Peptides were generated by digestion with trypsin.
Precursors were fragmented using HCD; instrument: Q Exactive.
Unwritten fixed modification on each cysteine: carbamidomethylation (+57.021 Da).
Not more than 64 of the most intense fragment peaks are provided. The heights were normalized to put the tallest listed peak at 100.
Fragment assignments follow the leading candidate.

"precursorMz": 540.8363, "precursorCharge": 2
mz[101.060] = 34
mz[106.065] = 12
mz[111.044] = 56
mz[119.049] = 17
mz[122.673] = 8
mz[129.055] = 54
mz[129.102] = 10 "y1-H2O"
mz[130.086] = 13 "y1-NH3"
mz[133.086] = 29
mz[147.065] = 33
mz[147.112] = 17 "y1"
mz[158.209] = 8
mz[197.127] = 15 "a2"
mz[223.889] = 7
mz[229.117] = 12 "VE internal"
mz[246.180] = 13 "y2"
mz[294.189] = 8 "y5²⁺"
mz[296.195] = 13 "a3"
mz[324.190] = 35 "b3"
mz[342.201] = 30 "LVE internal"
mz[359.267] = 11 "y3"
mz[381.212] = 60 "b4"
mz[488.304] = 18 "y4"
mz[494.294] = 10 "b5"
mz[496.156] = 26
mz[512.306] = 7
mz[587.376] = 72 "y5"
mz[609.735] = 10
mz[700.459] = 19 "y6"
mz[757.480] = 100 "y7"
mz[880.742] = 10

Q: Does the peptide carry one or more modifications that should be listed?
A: Yes, it is modified: cyclisation to pyroglutamate on the N-terminus.

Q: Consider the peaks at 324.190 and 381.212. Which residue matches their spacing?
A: For a gap of 57.022, the match is glycine (G), with residue mass 57.021.

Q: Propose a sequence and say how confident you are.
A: [-17.0265]-QLVGLVELVK - 99%

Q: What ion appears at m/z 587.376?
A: The ion y5 accounts for m/z 587.376: the last 5 residues (VELVK), charge 1+.